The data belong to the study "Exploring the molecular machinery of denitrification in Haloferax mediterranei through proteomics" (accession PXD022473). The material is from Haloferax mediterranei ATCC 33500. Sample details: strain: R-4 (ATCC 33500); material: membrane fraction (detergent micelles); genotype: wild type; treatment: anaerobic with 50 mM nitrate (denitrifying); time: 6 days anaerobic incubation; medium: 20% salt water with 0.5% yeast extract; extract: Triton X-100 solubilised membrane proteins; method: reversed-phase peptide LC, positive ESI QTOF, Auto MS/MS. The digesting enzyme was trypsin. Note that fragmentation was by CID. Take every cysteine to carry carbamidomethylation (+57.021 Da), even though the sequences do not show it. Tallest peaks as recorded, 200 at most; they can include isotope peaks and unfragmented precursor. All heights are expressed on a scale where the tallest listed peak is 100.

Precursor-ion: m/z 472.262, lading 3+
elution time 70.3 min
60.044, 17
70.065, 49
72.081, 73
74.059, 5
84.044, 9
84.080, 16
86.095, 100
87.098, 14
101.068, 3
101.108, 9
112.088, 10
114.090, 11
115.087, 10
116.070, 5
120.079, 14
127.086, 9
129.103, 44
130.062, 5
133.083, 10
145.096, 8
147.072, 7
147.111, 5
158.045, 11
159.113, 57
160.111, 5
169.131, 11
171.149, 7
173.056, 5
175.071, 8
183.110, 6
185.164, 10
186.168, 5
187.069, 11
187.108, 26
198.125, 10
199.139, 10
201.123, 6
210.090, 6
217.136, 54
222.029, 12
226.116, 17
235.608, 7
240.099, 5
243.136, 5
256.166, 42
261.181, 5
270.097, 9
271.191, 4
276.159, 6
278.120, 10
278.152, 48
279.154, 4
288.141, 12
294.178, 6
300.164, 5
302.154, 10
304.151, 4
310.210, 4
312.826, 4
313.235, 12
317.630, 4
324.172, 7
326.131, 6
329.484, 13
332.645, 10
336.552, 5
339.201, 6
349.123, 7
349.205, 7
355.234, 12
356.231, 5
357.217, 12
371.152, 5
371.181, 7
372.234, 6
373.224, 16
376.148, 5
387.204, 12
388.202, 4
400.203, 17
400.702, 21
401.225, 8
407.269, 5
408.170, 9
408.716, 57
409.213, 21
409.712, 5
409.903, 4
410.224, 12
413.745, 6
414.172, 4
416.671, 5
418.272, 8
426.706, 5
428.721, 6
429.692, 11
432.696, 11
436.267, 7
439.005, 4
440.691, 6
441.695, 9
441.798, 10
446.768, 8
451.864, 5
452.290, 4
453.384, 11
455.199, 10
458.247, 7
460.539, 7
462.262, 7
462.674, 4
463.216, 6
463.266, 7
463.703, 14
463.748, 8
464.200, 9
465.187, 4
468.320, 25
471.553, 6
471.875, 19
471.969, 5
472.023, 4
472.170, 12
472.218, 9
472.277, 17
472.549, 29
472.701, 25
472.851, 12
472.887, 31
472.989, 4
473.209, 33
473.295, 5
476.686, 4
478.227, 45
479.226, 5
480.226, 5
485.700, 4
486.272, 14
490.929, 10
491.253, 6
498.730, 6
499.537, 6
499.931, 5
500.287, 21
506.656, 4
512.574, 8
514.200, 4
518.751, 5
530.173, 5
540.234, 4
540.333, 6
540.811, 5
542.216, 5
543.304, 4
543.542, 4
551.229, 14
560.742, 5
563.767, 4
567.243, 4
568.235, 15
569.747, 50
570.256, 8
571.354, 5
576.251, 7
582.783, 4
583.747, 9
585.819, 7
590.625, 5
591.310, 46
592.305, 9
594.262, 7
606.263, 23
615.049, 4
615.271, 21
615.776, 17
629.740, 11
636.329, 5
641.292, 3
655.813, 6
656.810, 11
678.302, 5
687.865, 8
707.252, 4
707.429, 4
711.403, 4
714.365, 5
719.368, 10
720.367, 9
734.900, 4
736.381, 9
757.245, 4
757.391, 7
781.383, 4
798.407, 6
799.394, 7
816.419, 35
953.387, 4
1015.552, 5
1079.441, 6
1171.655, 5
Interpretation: IMGVVVPQIESSR
Assignment confidence: 99%
Molecular formula: C61H107N17O19S; Matched intensity: 31%; Backbone bonds with an ion: 8 of 12; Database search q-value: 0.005; From protein: A-type ATP synthase subunit D (atpD, I3R1D4); Cleavage: one end was not made by the enzyme
Fragment assignments:
mz,ion
60.044,S immonium
70.065,P immonium
72.081,V immonium
84.044,E-H2O immonium
86.095,L/I immonium
87.098,L/I immonium iso1
112.088,R-NH3 immonium
217.136,a(2)
256.166,int(GVV)
302.154,b(3)
339.201,int(PQI)
355.234,int(GVVV)
373.224,a(4)
387.204,int(MGVV)
400.203,y(7)-NH3++
401.225,b(4)
408.716,y(7)++
458.247,y(8)++
478.227,y(4)
479.226,y(4) iso1
500.287,b(5)
585.819,y(11)++
591.310,y(5)
719.368,y(6)
720.367,y(6) iso1
798.407,y(7)-H2O
799.394,y(7)-NH3
816.419,y(7)